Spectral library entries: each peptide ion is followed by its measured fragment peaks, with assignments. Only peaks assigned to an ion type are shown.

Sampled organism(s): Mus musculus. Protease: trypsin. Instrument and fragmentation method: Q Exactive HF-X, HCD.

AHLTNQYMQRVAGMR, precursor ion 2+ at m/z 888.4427
- 175.119 : 4155 <y1>
- 181.109 : 872 <a2>
- 209.104 : 7472 <b2>
- 251.150 : 827 <internal-HL>
- 322.188 : 3842 <b3>
- 363.181 : 848 <y3>
- 423.239 : 967 <b4>
- 434.221 : 1160 <y4>
- 533.286 : 873 <y5>
- 665.338 : 618 <b6>
- 672.357 : 627 <y6-17>
- 727.857 : 788 <y12^2>
- 784.387 : 1867 <y13^2>
- 800.420 : 530 <y7-17>
- 828.410 : 604 <b7>
- 844.414 : 785 <y14-17^2>
- 852.919 : 693 <y14^2>
- 879.432 : 2135 <p-18^2>
- 879.931 : 10000 <p-17^2>
- 931.462 : 971 <y8-17>
- 959.448 : 547 <b8>
- 1094.518 : 1066 <y9-17>
- 1222.604 : 787 <y10-17>
- 1336.624 : 941 <y11-17>
- 1437.673 : 2578 <y12-17>
- 1550.757 : 2066 <y13-17>
- 1601.756 : 1253 <b14>
ID confidence: confident

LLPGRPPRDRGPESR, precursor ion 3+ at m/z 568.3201
- 155.080 : 387 <internal-PG>
- 157.109 : 430 <y1-18>
- 175.119 : 687 <y1>
- 189.087 : 1386 <internal-ES-28>
- 199.179 : 1859 <a2>
- 217.082 : 1192 <internal-ES>
- 227.176 : 324 <b2>
- 262.151 : 1903 <y2>
- 351.187 : 1207 <y6^2>
- 492.930 : 2411 <y13^3>
- 501.795 : 1078 <b9^2>
- 527.248 : 445 <y5-18>
- 537.348 : 392 <b5>
- 545.267 : 682 <y5>
- 562.317 : 8010 <p-18^3>
- 562.647 : 10000 <p-17^3>
- 690.357 : 414 <y12^2>
- 701.362 : 688 <y6>
- 712.886 : 873 <b13-17^2>
- 721.395 : 1174 <b13^2>
- 729.884 : 918 <y13-18^2>
- 730.381 : 1934 <y13-17^2>
- 738.890 : 1126 <y13^2>
ID confidence: confident